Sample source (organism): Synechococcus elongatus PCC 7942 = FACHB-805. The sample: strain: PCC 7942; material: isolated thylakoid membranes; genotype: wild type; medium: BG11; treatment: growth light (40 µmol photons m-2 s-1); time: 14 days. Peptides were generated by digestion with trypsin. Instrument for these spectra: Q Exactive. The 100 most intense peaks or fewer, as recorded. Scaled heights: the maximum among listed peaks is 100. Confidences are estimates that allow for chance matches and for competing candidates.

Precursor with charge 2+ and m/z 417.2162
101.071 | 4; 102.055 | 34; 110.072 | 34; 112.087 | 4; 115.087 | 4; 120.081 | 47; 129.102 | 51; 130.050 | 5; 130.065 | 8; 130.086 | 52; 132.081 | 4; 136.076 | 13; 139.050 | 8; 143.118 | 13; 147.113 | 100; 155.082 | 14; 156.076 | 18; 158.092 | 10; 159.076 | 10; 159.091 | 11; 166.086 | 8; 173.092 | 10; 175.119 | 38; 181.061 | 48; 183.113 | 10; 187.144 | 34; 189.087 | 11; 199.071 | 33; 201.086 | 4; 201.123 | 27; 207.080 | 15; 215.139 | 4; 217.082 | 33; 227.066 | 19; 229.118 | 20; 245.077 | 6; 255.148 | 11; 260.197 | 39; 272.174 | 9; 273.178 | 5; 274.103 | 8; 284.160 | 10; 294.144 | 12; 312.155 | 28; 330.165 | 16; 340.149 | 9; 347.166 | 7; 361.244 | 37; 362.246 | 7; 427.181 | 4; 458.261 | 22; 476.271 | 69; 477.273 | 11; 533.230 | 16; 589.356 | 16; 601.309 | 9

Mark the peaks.
102.06: a1
129.10: y1-H2O
130.09: y1-NH3
147.11: y1
187.14: TL-CO internal
201.12: DL-CO internal
215.14: TL internal
217.08: a2
227.07: b2-H2O
229.12: DL internal
245.08: b2
260.20: y2
330.17: a3
340.15: b3-H2O
361.24: y3
362.25: y3 isotope
458.26: y4-H2O
476.27: y4
477.27: y4 isotope
589.36: y5

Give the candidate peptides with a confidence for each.
EDLDTLK
Certainty: near certain, 99%

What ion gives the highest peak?
That's y1 at m/z 147.113, in other words the last residue (K), charge 1+.

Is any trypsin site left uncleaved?
Count: 0.